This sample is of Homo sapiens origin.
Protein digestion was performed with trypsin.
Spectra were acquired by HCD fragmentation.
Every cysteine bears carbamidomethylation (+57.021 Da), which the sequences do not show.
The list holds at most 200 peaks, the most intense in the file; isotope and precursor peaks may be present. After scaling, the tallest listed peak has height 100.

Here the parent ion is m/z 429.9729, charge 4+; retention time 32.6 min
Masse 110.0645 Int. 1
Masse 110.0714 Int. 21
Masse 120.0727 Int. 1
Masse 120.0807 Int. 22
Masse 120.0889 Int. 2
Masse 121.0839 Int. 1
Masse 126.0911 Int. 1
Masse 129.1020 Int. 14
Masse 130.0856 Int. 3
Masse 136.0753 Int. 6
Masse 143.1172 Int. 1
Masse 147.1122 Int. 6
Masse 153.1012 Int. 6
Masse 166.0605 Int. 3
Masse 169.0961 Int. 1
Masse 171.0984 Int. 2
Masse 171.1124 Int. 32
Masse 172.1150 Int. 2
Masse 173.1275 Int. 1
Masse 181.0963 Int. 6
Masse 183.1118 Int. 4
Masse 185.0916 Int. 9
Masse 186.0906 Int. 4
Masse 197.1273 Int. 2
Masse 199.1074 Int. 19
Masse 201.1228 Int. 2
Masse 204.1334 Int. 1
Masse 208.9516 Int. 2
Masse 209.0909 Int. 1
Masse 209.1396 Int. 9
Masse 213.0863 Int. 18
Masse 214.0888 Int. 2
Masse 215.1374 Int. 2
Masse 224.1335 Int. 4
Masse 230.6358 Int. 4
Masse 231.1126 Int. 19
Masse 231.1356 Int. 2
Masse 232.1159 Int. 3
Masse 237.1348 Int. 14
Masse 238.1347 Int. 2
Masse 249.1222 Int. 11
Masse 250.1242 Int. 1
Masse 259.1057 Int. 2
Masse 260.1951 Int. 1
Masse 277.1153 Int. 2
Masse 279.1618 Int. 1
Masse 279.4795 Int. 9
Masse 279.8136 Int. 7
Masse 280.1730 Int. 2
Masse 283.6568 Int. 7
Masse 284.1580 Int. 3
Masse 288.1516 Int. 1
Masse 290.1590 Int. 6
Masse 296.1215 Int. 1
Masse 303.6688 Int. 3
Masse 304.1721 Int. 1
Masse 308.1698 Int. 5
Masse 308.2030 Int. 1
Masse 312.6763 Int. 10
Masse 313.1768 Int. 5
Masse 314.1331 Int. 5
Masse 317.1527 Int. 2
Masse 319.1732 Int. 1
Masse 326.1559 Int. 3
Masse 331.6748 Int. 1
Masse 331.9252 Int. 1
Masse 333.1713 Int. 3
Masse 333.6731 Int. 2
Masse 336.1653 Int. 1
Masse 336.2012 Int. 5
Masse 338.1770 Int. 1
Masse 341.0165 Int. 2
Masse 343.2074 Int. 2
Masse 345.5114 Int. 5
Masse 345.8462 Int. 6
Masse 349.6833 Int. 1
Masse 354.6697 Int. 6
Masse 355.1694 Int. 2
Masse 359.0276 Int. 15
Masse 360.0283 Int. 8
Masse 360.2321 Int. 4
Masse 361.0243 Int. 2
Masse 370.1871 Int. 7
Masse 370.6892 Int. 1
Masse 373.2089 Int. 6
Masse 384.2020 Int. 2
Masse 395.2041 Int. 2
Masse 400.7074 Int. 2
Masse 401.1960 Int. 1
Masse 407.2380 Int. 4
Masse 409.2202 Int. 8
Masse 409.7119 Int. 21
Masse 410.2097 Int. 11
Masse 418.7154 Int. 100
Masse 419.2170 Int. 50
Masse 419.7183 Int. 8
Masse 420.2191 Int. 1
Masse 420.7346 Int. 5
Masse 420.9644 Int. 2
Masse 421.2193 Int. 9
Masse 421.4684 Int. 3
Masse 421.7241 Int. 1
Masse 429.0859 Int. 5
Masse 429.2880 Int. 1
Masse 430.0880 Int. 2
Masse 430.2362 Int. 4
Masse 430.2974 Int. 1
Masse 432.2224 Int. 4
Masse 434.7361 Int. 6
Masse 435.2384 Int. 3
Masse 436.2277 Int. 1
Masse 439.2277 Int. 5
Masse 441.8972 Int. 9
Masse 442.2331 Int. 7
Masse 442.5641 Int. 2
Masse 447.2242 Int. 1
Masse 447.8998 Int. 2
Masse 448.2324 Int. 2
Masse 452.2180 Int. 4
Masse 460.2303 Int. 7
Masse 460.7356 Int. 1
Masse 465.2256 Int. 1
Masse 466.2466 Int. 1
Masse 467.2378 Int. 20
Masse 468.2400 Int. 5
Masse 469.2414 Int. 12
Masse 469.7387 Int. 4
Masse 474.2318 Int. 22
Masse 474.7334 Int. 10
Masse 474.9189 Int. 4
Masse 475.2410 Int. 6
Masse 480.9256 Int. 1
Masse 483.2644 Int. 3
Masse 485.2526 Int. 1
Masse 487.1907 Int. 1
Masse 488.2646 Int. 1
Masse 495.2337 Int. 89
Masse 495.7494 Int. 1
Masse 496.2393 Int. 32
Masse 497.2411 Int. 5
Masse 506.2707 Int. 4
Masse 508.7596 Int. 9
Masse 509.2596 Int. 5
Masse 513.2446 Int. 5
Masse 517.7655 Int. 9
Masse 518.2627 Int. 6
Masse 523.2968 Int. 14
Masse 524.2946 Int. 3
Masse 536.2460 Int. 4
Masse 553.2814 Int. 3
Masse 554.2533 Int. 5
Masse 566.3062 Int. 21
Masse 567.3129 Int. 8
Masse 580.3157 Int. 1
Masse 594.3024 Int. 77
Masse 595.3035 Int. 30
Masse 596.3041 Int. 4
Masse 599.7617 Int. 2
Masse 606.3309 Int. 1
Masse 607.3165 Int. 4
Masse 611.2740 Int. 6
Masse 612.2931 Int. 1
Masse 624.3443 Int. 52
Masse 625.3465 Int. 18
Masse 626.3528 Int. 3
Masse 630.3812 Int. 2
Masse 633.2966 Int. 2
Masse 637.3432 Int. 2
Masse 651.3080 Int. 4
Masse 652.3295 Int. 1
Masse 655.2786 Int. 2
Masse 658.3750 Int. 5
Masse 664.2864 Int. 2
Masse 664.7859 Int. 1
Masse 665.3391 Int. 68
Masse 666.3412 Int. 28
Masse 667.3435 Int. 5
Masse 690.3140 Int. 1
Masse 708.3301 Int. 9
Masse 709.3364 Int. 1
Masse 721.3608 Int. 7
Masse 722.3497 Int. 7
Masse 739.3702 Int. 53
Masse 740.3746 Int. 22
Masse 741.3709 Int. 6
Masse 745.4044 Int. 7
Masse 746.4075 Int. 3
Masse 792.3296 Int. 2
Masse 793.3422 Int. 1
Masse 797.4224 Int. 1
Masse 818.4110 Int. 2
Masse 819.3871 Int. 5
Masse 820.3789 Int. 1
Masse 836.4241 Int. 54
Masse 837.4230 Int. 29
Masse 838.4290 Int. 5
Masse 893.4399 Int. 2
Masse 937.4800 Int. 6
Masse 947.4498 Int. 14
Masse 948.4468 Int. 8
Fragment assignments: y1 (147.1122) | y2 (204.1334) | y3 (360.2321) | y4 (523.2968) | y5 (624.3443) | y5^2 (312.6763) | y6 (739.3702) | y6^2 (370.1871) | y7 (836.4241) | y7^2 (418.7154) | y7^3 (279.4795) | y8^2 (469.2414) | y9^2 (517.7655) | y9^3 (345.5114) | y10^2 (553.2814) | y12^3 (447.8998) | y13^3 (480.9256) | b2 (277.1153) | b4 (513.2446) | y1-H2O (129.1020) | y1-NH3 (130.0856) | y3-NH3 (343.2074) | y4-NH3 (506.2707) | y5-H2O (606.3309) | y5-NH3 (607.3165) | y5-H2O^2 (303.6688) | y6-H2O (721.3608) | y6-NH3 (722.3497) | y7-H2O (818.4110) | y7-H2O^2 (409.7119) | y8-H2O^2 (460.2303) | y9-H2O^2 (508.7596) | b2-H2O (259.1057) | b4-H2O (495.2337) | b5-H2O (594.3024) | b6-H2O (665.3391) | b6-H2O^2 (333.1713) | b8-H2O^2 (432.2224) | a2 (249.1222) | a4 (485.2526) | int(VA-CO) (143.1172) | int(AP) (169.0961) | int(VA) (171.1124) | int(PT-H2O) (181.0963) | int(PD-CO) (185.0916) | int(PT) (199.1074) | int(VH-CO) (209.1396) | int(PD) (213.0863) | int(VH) (237.1348) | int(TPD-H2O) (296.1215) | int(HVA) (308.1698) | int(TPD) (314.1331) | int(VHV) (336.2012) | int(FVH) (384.2020) | int(VHVA) (407.2380) | int(TYR) (421.2193) | int(DTYR) (536.2460) | int(PDTYR) (633.2966) | int(PDTYRG) (690.3140) | imm(H) (110.0714) | imm(F) (120.0807) | imm(Y) (136.0753) | imm(F) iso1 (121.0839) | int(VA) iso1 (172.1150) | int(PD) iso1 (214.0888) | a2 iso1 (250.1242) | y7^3 iso1 (279.8136) | y5-H2O^2 iso1 (304.1721) | y5^2 iso1 (313.1768) | b6-H2O^2 iso1 (333.6731) | y9^3 iso1 (345.8462) | y6^2 iso1 (370.6892) | y7-H2O^2 iso1 (410.2097) | y7^2 iso1 (419.2170) | y7^2 iso2 (419.7183) | y7^2 iso3 (420.2191) | y12^3 iso1 (448.2324) | y8-H2O^2 iso1 (460.7356) | y8^2 iso1 (469.7387) | b4-H2O iso1 (496.2393) | b4-H2O iso2 (497.2411) | y9-H2O^2 iso1 (509.2596) | y9^2 iso1 (518.2627) | b5-H2O iso1 (595.3035) | b5-H2O iso2 (596.3041) | y5 iso1 (625.3465) | y5 iso2 (626.3528) | b6-H2O iso1 (666.3412) | b6-H2O iso2 (667.3435) | y6 iso1 (740.3746) | y7 iso1 (837.4230) | y7 iso2 (838.4290)
Candidate sequences:
1. EFVHVAPTPDTYRGK (0.99)
Modifications: none | Calculated monoisotopic mass: 1715.8631 Da | From protein: Ethanolamine-phosphate phospho-lyase (ETNPPL, Q8TBG4) | Position in protein: 163-177 | Taxon: Homo sapiens | Measured neutral mass: 1715.862 Da